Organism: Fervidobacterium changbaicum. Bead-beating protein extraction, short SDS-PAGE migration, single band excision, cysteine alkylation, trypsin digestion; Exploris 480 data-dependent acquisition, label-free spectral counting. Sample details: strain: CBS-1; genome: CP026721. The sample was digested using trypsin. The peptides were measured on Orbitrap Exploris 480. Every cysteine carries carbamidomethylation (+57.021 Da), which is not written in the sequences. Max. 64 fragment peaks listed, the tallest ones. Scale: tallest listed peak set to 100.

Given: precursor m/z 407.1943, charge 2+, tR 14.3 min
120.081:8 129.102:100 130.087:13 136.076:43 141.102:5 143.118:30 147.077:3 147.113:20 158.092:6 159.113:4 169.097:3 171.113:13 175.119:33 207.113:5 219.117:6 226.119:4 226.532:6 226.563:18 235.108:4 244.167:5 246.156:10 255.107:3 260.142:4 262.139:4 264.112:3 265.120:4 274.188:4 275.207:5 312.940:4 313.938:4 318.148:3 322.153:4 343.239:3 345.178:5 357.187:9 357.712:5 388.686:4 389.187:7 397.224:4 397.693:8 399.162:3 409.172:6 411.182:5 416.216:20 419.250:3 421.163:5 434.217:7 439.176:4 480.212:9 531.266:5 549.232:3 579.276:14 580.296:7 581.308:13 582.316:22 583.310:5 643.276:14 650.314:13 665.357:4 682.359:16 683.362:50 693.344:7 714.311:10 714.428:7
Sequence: VAYAM[Oxidation]DK, probability 99%
Modifications: oxidation on M5 | Calculated monoisotopic mass: 812.3738 Da | Error: +0.3 ppm | Explained intensity: 46% | Bond coverage: 6 of 6 | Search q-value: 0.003 | From protein: Peptide ABC transporter substrate-binding protein (CBS1_06675, A0ABX5QSF3) | Location: 335-341 | Residues the ladder does not order: none
Labelled peaks:
120.081 8 ?
129.102 100 y1-H2O
130.087 13 y1-NH3
136.076 43 immonium Y
141.102 5 ?
143.118 30 a2
147.077 3 ?
147.113 20 y1
158.092 6 ?
159.113 4 ?
169.097 3 ?
171.113 13 b2
175.119 33 ?
207.113 5 ?
219.117 6 ?
226.119 4 ?
226.532 6 ?
226.563 18 ?
235.108 4 ?
244.167 5 ?
246.156 10 ?
255.107 3 ?
260.142 4 ?
262.139 4 y2
264.112 3 ?
265.120 4 ?
274.188 4 ?
275.207 5 ?
312.940 4 ?
313.938 4 ?
318.148 3 ?
322.153 4 ?
343.239 3 ?
345.178 5 y3-CH4SO
357.187 9 ?
357.712 5 ?
388.686 4 ?
389.187 7 ?
397.224 4 ?
397.693 8 ?
399.162 3 ?
409.172 6 y3
411.182 5 ?
416.216 20 y4-CH4SO
419.250 3 ?
421.163 5 ?
434.217 7 ?
439.176 4 ?
480.212 9 y4
531.266 5 ?
549.232 3 ?
579.276 14 y5-CH4SO
580.296 7 ?
581.308 13 ?
582.316 22 ?
583.310 5 ?
643.276 14 y5
650.314 13 y6-CH4SO
665.357 4 ?
682.359 16 ?
683.362 50 ?
693.344 7 ?
714.311 10 y6
714.428 7 ?